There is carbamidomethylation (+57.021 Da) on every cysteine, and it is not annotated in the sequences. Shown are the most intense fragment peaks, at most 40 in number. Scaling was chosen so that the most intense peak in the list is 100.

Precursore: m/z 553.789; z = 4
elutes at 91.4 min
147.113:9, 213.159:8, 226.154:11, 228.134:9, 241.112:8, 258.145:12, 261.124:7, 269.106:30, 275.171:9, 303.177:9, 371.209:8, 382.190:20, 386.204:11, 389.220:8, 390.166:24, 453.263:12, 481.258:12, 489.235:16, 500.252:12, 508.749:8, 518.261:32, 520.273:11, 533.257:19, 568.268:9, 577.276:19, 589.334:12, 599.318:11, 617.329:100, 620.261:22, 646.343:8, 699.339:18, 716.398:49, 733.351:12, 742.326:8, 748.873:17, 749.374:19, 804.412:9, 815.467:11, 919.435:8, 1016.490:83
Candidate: KPYEVVVLMHPDASLEEQK (confidence 99%)
Molecular formula: C99H158N24O31S
Calculated monoisotopic mass: 2211.1246 Da
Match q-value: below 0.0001
Taxon: Bdellovibrio bacteriovorus
Peak annotations: [(147.113, "y1"), (213.159, "VL internal"), (226.154, "b2"), (241.112, "MH-CO internal"), (258.145, "y2-NH3"), (261.124, "PY internal"), (269.106, "MH internal"), (275.171, "y2"), (371.209, "b3-H2O"), (382.190, "LMH internal"), (386.204, "y3-H2O"), (389.220, "b3"), (390.166, "PYE internal"), (481.258, "VLMH internal"), (489.235, "PYEV internal"), (500.252, "b4-H2O"), (508.749, "y9++"), (518.261, "b4"), (533.257, "y4"), (568.268, "y10-H2O++"), (577.276, "y10++"), (589.334, "a5"), (599.318, "b5-H2O"), (617.329, "b5"), (646.343, "y5"), (699.339, "y12++"), (716.398, "b6"), (748.873, "y13++"), (749.374, "y13++ iso1"), (804.412, "y7"), (815.467, "b7"), (919.435, "y8"), (1016.490, "y9")]

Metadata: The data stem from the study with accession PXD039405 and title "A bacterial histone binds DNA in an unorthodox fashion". The sample: organism: Bdellovibrio bacteriovorus; material: cells; extract: whole cell extract; method: Q Exactive, HCD, 120 min gradient. Protease for the digest: trypsin. Acquired with HCD fragmentation.